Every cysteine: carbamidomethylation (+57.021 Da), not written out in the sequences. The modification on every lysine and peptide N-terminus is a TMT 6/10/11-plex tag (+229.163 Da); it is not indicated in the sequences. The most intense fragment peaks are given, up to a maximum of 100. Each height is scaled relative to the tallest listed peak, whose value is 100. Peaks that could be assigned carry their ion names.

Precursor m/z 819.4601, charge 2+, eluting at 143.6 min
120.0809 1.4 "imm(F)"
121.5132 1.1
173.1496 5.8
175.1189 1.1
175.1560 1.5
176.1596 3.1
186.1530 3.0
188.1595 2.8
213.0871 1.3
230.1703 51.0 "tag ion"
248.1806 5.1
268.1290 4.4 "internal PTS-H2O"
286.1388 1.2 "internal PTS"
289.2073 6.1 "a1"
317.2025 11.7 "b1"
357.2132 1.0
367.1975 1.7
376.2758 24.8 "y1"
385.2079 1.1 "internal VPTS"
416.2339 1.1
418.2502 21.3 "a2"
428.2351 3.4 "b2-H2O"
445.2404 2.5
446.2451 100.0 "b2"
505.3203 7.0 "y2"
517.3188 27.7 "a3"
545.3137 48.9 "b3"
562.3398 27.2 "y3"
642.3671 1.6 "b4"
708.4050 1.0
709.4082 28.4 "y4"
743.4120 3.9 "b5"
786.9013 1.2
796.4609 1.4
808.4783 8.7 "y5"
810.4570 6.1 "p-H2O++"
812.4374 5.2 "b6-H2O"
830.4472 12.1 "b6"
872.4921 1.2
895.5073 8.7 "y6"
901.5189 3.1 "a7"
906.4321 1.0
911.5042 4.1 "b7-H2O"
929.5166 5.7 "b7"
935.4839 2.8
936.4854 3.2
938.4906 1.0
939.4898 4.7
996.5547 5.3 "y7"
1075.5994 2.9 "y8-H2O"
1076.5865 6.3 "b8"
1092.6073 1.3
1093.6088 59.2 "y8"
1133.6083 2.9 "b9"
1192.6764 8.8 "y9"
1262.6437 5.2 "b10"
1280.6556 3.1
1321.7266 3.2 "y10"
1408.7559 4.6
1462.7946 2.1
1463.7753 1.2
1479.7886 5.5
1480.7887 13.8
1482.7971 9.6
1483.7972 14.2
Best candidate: SEVPTSVFGEK - 0.99
Modifications: only the fixed ones | Chemical formula: C68[13C]8H122N14[15N]2O23 | Calculated mass: 1636.9078 Da | Precursor mass error: -1.3 ppm | Share of listed intensity explained: 83% | Protein match: Nucleolar protein 56 (NOP56, O00567) | Residues: 386-396 | Taxon: Homo sapiens | Peptide ends: one end was not made by the enzyme

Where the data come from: The biological material was derived from Homo sapiens. Conditions of this sample: material: lung tissue; clinical group: never-smoker lung adenocarcinoma without EGFR or ALK alteration; extract: tryptic peptides, high-pH reversed-phase fraction, global proteome; fraction: 17. Protein digestion was performed with trypsin. Fragmentation by HCD; spectra measured on Q Exactive.